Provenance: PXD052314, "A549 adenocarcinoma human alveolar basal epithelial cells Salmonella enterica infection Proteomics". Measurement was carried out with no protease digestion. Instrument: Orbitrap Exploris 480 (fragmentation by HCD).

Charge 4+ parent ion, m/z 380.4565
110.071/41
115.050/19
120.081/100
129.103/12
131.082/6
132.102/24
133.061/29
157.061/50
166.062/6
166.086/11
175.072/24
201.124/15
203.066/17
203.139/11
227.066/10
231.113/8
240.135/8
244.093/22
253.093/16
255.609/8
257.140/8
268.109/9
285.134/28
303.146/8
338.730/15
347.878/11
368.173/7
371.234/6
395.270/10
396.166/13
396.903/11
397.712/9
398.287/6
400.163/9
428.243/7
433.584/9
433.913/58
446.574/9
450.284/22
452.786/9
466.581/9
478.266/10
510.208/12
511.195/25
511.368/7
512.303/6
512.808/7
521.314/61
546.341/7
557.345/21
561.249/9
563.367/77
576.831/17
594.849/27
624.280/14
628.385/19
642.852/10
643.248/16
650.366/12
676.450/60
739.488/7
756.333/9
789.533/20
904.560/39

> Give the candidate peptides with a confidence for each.
SDQFHDILIRKF (near certain, 99%)

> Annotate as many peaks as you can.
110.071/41 immonium H
115.050/19 ?
120.081/100 immonium F
129.103/12 ?
131.082/6 ?
132.102/24 ?
133.061/29 ?
157.061/50 ?
166.062/6 ?
166.086/11 y(1)
175.072/24 a(2)
201.124/15 ?
203.066/17 b(2)
203.139/11 ?
227.066/10 ?
231.113/8 ?
240.135/8 ?
244.093/22 internal DQ
253.093/16 internal HD
255.609/8 ?
257.140/8 internal FH-CO
268.109/9 ?
285.134/28 internal FH
303.146/8 ?
338.730/15 y(5)(2+)
347.878/11 y(8)(3+)
368.173/7 ?
371.234/6 ?
395.270/10 y(6)(2+)
396.166/13 ?
396.903/11 y(9)(3+)
397.712/9 ?
398.287/6 internal IRK
400.163/9 internal FHD
428.243/7 ?
433.584/9 ?
433.913/58 ?
446.574/9 ?
450.284/22 y(3)
452.786/9 y(7)(2+)
466.581/9 ?
478.266/10 ?
510.208/12 ?
511.195/25 ?
511.368/7 internal LIRK
512.303/6 y(8)-H2O(2+)
512.808/7 y(8)-NH3(2+)
521.314/61 y(8)(2+)
546.341/7 y(4)-NH3
557.345/21 ?
561.249/9 ?
563.367/77 y(4)
576.831/17 ?
594.849/27 y(9)(2+)
624.280/14 ?
628.385/19 ?
642.852/10 ?
643.248/16 ?
650.366/12 y(10)-NH3(2+)
676.450/60 y(5)
739.488/7 ?
756.333/9 ?
789.533/20 y(6)
904.560/39 y(7)

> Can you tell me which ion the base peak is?
Peak at m/z 120.081, assigned immonium F: the immonium ion of phenylalanine.

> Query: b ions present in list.
b2.